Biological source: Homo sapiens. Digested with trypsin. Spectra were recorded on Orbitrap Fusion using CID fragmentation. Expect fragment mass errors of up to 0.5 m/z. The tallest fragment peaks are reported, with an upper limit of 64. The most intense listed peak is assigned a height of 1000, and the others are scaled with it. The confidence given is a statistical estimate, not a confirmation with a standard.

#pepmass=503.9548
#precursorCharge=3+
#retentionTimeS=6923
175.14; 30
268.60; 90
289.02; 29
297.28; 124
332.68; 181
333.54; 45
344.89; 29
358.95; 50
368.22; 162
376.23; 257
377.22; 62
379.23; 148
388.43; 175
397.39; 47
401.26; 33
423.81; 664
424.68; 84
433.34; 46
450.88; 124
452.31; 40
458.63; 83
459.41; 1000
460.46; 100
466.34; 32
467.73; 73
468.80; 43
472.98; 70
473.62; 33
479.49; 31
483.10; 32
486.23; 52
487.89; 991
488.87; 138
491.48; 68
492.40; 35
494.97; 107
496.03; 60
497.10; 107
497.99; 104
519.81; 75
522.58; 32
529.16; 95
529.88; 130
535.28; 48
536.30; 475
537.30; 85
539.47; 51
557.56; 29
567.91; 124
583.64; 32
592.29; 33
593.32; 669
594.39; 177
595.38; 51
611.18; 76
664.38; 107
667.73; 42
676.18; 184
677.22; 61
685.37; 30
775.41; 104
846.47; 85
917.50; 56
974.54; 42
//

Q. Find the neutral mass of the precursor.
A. That works out to 1508.843 Da: (m/z − 1.00728) × 3.

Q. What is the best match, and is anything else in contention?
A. (tmt)-DALFVAAGC(cam)K(tmt)
How sure: 0.99

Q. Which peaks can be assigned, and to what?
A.
268.60 → y2++
297.28 → y3++
332.68 → y4++
368.22 → y5++
376.23 → y1
377.22 → y1 13C
379.23 → b5-H2O++
388.43 → b5++
423.81 → b6++
459.41 → b7++
487.89 → b8++
491.48 → y7++
529.16 → b3
536.30 → y2
537.30 → y2 13C
567.91 → b9++
593.32 → y3
594.39 → y3 13C
664.38 → y4
775.41 → b5
846.47 → b6
917.50 → b7
974.54 → b8

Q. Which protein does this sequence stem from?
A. BLOC-2 complex member HPS3 (HPS3, Q969F9), residues 31 to 40.

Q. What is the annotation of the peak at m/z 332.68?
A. m/z 332.68, ion y4++, the last 4 residues (AGCK), charge 2+.

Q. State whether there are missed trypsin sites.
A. There are none.